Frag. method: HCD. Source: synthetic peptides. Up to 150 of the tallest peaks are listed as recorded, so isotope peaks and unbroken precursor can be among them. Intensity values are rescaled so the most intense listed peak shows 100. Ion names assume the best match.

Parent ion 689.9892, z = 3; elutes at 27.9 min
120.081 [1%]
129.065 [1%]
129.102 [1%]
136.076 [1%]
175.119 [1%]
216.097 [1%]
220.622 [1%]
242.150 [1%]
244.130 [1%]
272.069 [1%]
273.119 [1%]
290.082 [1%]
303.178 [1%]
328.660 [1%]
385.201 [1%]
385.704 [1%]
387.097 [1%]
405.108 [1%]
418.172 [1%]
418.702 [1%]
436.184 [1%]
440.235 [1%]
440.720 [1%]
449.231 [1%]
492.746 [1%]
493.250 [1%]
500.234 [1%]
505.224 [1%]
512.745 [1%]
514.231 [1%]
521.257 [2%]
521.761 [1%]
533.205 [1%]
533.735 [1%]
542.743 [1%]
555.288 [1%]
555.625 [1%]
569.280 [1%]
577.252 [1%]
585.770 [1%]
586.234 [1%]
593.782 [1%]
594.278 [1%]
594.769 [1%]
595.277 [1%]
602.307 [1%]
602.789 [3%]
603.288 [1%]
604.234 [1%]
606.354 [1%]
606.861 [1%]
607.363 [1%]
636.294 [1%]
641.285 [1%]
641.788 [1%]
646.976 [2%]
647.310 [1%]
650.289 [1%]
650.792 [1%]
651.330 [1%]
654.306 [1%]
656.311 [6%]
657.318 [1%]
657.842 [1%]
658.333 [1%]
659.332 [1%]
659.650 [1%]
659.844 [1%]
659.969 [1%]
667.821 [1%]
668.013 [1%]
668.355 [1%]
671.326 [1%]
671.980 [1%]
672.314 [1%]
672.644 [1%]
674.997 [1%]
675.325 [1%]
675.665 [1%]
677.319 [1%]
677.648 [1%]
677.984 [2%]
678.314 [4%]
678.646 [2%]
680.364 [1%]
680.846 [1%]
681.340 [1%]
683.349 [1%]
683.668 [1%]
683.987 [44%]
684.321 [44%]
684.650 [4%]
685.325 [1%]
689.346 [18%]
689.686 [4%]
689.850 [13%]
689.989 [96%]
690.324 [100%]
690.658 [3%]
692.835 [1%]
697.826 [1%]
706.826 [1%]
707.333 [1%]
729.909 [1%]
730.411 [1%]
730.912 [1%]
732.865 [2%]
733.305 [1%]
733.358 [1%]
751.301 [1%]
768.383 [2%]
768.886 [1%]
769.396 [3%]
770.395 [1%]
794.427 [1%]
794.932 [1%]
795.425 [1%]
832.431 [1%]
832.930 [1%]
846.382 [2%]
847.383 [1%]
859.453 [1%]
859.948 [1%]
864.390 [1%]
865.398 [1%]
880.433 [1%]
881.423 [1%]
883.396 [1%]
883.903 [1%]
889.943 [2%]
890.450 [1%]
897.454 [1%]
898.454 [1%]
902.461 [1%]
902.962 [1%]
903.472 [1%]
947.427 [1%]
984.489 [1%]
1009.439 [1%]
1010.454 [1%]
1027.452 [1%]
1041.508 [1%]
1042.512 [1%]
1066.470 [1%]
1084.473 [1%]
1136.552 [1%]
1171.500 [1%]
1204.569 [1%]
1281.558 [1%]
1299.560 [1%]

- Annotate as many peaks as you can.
  175.119 = y1 +R, 303.178 = y2 +Q, 440.235 = y3 +H, 220.622 = y3 2+, 569.280 = y4 +E, 656.311 = y5 +S, 328.660 = y5 2+, 769.396 = y6 +L, 385.201 = y6 2+, 897.454 = y7 +Q, 449.231 = y7 2+, 984.489 = y8 +S, 492.746 = y8 2+, 1041.508 = y9 +G, 521.257 = y9 2+, 1204.569 = y10 +Y, 602.789 = y10 2+, 659.332 = y11 2+ +I, 732.865 = y12 2+ +F, 768.383 = y13 2+ +A, 832.431 = y14 2+ +K, 555.288 = y14 3+, 889.943 = y15 2+ +D, 646.976 = y16 3+ +C(cam), 290.082 = b2 +EC(cam), 405.108 = b3 +D, 533.205 = b4 +K, 604.234 = b5 +A, 751.301 = b6 +F, 864.390 = b7 +I, 1027.452 = b8 +Y, 514.231 = b8 2+, 1084.473 = b9 +G, 542.743 = b9 2+, 1171.500 = b10 +S, 1299.560 = b11 +Q, 650.289 = b11 2+, 706.826 = b12 2+ +L, 883.396 = b15 2+ +SEH, 947.427 = b16 2+ +Q, 880.433 = y7-NH3, 440.720 = y7-NH3 2+, 512.745 = y9-NH3 2+, 593.782 = y10-H2O 2+, 594.278 = y10-NH3 2+, 881.423 = y15-NH3 2+, 272.069 = b2-H2O, 387.097 = b3-H2O, 586.234 = b5-H2O, 846.382 = b7-H2O, 1009.439 = b8-H2O, 505.224 = b8-H2O 2+, 1066.470 = b9-H2O, 533.735 = b9-H2O 2+, 577.252 = b10-H2O 2+, 1281.558 = b11-H2O, 641.285 = b11-H2O 2+, 697.826 = b12-H2O 2+, 683.987 = parent-H2O 3+, 689.989 = parent 3+, 216.097 = int. SQ, 242.150 = int. QL, 244.130 = int. DK, 273.119 = int. GSQ, 436.184 = int. YGSQ, 120.081 = imm F, 136.076 = imm Y, 385.704 = y6 2+ M+1, 493.250 = y8 2+ M+1, 521.761 = y9 2+ M+1, 555.625 = y14 3+ M+1, 603.288 = y10 2+ M+1, 641.788 = b11-H2O 2+ M+1, 647.310 = y16 3+ M+1, 650.792 = b11 2+ M+1, 657.318 = y5 M+1, 684.321 = parent-H2O 3+ M+1, 684.650 = parent-H2O 3+ M+2, 690.324 = parent 3+ M+1, 690.658 = parent 3+ M+2, 707.333 = b12 2+ M+1, 768.886 = y13 2+ M+1, 770.395 = y6 M+1, 832.930 = y14 2+ M+1, 847.383 = b7-H2O M+1, 865.398 = b7 M+1, 883.903 = b15 2+ M+1, 890.450 = y15 2+ M+1, 898.454 = y7 M+1, 1042.512 = y9 M+1

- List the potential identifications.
  EC(cam)DKAFIYGSQLSEHQR
Match probability: 0.99